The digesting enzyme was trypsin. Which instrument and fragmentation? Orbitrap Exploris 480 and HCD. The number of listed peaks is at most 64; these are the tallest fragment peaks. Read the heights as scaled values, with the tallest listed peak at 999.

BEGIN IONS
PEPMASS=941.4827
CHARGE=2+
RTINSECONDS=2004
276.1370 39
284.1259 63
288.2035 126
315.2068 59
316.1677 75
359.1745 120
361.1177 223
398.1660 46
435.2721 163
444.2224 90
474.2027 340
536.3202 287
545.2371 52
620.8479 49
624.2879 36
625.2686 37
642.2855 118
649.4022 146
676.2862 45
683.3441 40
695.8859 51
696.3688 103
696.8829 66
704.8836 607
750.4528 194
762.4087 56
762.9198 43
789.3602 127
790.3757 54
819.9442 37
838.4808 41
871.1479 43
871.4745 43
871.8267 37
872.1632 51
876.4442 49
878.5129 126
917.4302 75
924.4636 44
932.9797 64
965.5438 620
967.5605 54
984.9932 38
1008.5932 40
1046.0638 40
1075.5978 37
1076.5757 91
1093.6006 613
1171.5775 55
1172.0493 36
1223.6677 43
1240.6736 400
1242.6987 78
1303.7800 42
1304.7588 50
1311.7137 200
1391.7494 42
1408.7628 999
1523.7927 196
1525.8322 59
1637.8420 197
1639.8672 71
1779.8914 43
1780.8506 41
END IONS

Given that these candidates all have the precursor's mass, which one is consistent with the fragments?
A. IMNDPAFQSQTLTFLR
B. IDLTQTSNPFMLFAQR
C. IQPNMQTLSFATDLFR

The answer is A, IMNDPAFQSQTLTFLR. b and y ions matched to peaks: 20 for A, 0 for B and 1 for C.

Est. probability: 99%
Peaks accounted for: 288.20 is y2+, 435.27 is y3+, 536.32 is y4+, 649.40 is y5+, 750.45 is y6+, 878.51 is y7+, 965.54 is y8+, 1093.60 is y9+, 1240.67 is y10+, 620.85 is y10++, 1311.71 is y11+, 1408.76 is y12+, 704.88 is y12++, 1523.79 is y13+, 1637.84 is y14+, 359.17 is b3+, 474.20 is b4+, 642.29 is b6+, 789.36 is b7+, 917.43 is b8+, 1075.60 is y9-H2O+, 1076.58 is y9-NH3+, 1391.75 is y12-NH3+, 695.89 is y12-H2O++, 696.37 is y12-NH3++, 624.29 is b6-H2O+, 625.27 is b6-NH3+, 932.98 is parent-NH3++, 276.14 is FQ internal, 284.13 is DPA internal, 316.17 is PAF internal, 361.12 is MND internal, 398.17 is NDPA internal, 444.22 is PAFQ internal